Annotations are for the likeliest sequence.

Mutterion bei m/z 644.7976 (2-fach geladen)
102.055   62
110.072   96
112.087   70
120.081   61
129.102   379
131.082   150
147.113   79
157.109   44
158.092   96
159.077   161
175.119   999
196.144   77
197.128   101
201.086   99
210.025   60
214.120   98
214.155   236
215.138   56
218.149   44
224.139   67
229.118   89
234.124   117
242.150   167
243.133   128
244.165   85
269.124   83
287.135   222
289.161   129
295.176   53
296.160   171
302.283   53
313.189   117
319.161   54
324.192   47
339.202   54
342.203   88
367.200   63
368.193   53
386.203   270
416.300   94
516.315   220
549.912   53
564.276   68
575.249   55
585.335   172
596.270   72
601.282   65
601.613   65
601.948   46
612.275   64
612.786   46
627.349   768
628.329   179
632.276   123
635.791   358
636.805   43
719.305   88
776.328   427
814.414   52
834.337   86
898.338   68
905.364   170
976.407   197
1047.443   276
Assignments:
102.055 → imm(E)
112.087 → imm(R-NH3)
157.109 → y1-H2O
158.092 → y1-NH3
175.119 → y1
201.086 → int(AE)
214.155 → a2
224.139 → b2-H2O
242.150 → b2
295.176 → b3-H2O
296.160 → b3-NH3
313.189 → b3
367.200 → b4-NH3
575.249 → y7
632.276 → y8
635.791 → precursor-H2O++
719.305 → y9
776.328 → y10
905.364 → y11
976.407 → y12
1047.443 → y13
Suggested sequence: QLAAEGSGGGGGGDR
Assignment confidence: high
Not ruled out: n/a
PTMs: none
Molecular formula: C49H81N19O22
Calculated monoisotopic mass: 1287.5804 Da
Matched intensity: 44%
Protein match: ATP synthase: assembly factor for F1 component (atp10, D7G2P9)
Protein positions: 347-361
Taxon: Ectocarpus siliculosus
Stretches of unproven order: Q1-L2, G9-D14

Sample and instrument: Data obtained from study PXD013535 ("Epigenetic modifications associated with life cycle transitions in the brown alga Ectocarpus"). Species of origin: Ectocarpus siliculosus. Conditions of this sample: strain: Ec32; material: histones from isolated nuclei; extract: acid-extracted histones, SDS-PAGE gel band, protease digest. Digestion was done with trypsin. The peptide ions were fragmented by HCD; the mass spectrometer was Q Exactive HF-X.